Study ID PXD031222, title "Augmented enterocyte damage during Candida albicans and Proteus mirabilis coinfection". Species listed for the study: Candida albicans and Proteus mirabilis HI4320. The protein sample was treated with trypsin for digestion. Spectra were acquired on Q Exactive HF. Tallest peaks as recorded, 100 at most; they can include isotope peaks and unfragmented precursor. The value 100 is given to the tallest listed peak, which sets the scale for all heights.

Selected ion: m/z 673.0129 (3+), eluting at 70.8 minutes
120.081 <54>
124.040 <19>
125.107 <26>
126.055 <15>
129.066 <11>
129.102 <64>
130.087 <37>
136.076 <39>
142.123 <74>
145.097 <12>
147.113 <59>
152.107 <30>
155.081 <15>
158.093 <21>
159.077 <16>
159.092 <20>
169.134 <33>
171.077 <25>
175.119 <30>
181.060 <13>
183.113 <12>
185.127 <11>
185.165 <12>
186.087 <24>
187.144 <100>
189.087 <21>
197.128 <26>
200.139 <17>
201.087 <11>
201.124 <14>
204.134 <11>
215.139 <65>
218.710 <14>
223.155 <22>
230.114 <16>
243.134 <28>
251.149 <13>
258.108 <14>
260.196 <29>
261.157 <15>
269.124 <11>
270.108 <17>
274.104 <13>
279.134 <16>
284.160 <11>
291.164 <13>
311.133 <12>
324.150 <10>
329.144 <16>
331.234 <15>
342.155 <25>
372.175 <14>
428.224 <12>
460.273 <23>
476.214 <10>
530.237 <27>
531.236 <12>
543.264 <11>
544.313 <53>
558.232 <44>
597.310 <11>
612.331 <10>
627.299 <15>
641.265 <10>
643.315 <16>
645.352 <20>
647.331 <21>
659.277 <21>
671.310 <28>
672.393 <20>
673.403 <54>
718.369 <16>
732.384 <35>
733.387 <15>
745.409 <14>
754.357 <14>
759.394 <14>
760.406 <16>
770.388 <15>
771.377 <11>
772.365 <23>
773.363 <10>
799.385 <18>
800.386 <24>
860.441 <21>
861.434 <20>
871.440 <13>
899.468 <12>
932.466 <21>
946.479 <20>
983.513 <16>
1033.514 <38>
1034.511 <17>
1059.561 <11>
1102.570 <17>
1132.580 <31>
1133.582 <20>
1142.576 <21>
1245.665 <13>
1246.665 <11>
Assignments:
187.144	a2
215.139	b2
129.102	y1-H2O
147.113	y1
120.081	Imm-F
1033.514	y10
130.087	y1-NH3
732.384	y7
1132.580	y11
260.196	y2
197.128	b2-H2O
342.155	internal GFH
460.273	y4
772.365	b7
932.466	y9
645.352	y6
1133.582	y11 isotope
1034.511	y10 isotope
643.315	b12++
329.144	internal QEA
733.387	y7 isotope
770.388	b15-H2O++
331.234	y3
754.357	b7-H2O
1245.665	y12
274.104	internal SEG
311.133	internal QEA-H2O
284.160	b3-H2O
1246.665	y12 isotope
773.363	b7 isotope
Proposed peptide: LTSEGFHIVTAESGQEALK - 99%
Elemental formula: C88H141N23O31
Theoretical neutral mass: 2016.0164 Da
Precursor mass error: +0.2 ppm
Matched intensity: 38%
Bonds covered: 11 of 18
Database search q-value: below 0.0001
From protein: Two-component system response regulator (Sigma-54 interacting regulator) (PMI1872, B4EZW0)
Position in protein: 26-44
Protein's organism: Proteus mirabilis
Measured neutral mass: 2016.017 Da
Order taken from the database: L1-T2, S3-H7, A11-E12, G14-Q15
Further peaks fit a co-eluting peptide: NATLEVAETLER [z=2] - y1 175.119, b2 186.087, y5 647.331, y6 718.369, y8 946.479, y9 1059.561